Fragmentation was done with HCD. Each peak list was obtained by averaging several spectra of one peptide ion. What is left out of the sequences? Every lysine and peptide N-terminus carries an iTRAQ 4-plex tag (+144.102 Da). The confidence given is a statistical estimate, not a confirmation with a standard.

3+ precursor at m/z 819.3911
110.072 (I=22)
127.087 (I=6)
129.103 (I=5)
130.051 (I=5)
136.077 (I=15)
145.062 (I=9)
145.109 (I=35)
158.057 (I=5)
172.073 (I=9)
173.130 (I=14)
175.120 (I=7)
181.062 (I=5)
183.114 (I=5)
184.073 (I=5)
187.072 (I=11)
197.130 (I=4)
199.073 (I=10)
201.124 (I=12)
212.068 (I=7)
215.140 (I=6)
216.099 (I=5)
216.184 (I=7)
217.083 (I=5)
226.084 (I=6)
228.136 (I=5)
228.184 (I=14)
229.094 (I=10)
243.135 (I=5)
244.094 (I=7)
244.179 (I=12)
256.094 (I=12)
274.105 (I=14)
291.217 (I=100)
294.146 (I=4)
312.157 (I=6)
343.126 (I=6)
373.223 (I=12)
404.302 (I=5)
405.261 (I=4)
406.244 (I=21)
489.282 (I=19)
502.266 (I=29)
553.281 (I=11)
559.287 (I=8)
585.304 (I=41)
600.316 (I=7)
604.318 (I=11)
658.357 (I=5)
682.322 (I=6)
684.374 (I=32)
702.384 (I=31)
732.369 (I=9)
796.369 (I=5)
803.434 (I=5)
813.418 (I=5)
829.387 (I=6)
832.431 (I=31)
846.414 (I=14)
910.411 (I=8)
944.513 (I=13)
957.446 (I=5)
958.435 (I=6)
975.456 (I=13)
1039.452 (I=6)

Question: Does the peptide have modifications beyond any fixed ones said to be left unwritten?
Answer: Yes, it bears oxidation on M17.

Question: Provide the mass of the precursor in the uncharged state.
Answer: (m/z − 1.00728) × 3 = 2455.151 Da.

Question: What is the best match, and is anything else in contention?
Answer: VEETVEISGESLENNEM(ox)DK
How sure: 99%

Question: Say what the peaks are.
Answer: 291.217 -> y1 +K | 406.244 -> y2 +D | 553.281 -> y3 +M(ox) | 682.322 -> y4 +E | 796.369 -> y5 +N | 910.411 -> y6 +N | 1039.452 -> y7 +E | 244.179 -> b1 +V | 373.223 -> b2 +E | 502.266 -> b3 +E | 702.384 -> b5 +TV | 944.513 -> b7 +EI | 489.282 -> y3-CH4SO | 732.369 -> y5-CH4SO | 846.414 -> y6-CH4SO | 975.456 -> y7-CH4SO | 585.304 -> b4-H2O | 684.374 -> b5-H2O | 216.184 -> a1 | 145.062 -> internal SG | 173.130 -> internal TV-CO | 183.114 -> internal TV-H2O | 187.072 -> internal GE | 199.073 -> internal ES-H2O | 201.124 -> internal TV | 215.140 -> internal EI-CO | 216.099 -> internal EN-CO | 217.083 -> internal ES | 226.084 -> internal EN-H2O | 229.094 -> internal NN | 243.135 -> internal EI | 244.094 -> internal EN | 256.094 -> internal SGE-H2O | 274.105 -> internal SGE | 145.109 -> whole tag